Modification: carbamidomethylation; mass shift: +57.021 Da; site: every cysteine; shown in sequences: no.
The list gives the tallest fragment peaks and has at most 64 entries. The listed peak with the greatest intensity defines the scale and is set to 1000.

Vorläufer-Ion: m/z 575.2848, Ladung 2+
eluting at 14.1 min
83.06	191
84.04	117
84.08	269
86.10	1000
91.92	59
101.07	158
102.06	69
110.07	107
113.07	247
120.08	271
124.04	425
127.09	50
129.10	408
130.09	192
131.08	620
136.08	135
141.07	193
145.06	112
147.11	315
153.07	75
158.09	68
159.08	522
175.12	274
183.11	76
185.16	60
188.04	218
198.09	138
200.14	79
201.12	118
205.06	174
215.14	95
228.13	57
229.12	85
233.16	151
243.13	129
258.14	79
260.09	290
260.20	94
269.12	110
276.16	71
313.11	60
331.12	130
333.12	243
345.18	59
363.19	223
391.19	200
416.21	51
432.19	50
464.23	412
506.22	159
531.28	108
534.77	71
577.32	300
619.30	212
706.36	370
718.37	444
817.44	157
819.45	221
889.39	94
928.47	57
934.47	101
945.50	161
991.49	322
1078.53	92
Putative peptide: ASGDLEITSEK
Confidence: high
Mods: none
Precursor error: -0.9 ppm
Share of listed intensity explained: 58%
Cleavages seen: 10 of 10
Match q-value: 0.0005
Protein: histidine kinase (Cthe_0339, A3DC98)
Position in protein: 82-92
Species: Acetivibrio thermocellus
Precursor neutral mass: 1148.555 Da
Order taken from the database: none
Ion assignments:
mz,ion
147.11,y1
276.16,y2
363.19,y3
464.23,y4
577.32,y5
706.36,y6
819.45,y7
934.47,y8
991.49,y9
1078.53,y10
159.08,b2
331.12,b4
129.10,y1-H2O
130.09,y1-NH3
258.14,y2-H2O
345.18,y3-H2O
141.07,b2-H2O
198.09,b3-H2O
313.11,b4-H2O
131.08,a2
145.06,int(SG)
201.12,int(DL-CO)
215.14,int(IT)
229.12,int(DL)
243.13,int(LE)
260.09,int(SGD)
84.04,immonium E-H2O
84.08,immonium K-NH3
86.10,immonium L/I
102.06,immonium E

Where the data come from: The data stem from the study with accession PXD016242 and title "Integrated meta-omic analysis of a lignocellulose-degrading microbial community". Conditions of this sample: organism: SEM1b microbial consortium (Ruminiclostridium thermocellum, Coprothermobacter proteolyticus, Methanothermobacter thermautotrophicus and others); material: cells from culture; medium: spruce cellulose medium; time: 13 h. The enzyme used for digestion was trypsin. Fragmentation: HCD; instrument: Q Exactive.